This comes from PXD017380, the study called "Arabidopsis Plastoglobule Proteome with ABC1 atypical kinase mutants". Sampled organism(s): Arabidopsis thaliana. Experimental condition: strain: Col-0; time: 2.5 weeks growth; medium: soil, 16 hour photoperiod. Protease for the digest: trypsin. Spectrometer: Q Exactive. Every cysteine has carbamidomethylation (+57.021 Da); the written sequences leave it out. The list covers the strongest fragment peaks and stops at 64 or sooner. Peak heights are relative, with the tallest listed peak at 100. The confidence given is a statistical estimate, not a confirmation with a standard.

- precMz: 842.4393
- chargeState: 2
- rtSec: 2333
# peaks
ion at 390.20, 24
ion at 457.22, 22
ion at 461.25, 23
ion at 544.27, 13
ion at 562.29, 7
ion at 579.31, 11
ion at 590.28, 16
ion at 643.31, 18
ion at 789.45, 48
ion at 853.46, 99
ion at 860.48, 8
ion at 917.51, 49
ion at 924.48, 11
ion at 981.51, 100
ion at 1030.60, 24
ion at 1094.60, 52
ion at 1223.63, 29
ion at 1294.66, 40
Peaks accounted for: y3 +M[Oxidation]YK 457.22; y5 +SV 643.31; y7 +PI 853.46; y8 +A 924.48; y9 +G 981.51; y10 +L 1094.60; y11 +E 1223.63; y12 +A 1294.66; b3 +FIE 390.20; b5 +AE 590.28; y5-CH4SO 579.31; y9-CH4SO 917.51; y10-CH4SO 1030.60; a5 562.29
Leading candidate: FIEAELGAPISVM[Oxidation]YK
P(correct): 99%
PTMs: oxidation on M13
Elemental formula: C78H122N16O23S
Error: +3.0 ppm
Share of listed intensity explained: 84%
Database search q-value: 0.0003
Precursor neutral mass: 1682.864 Da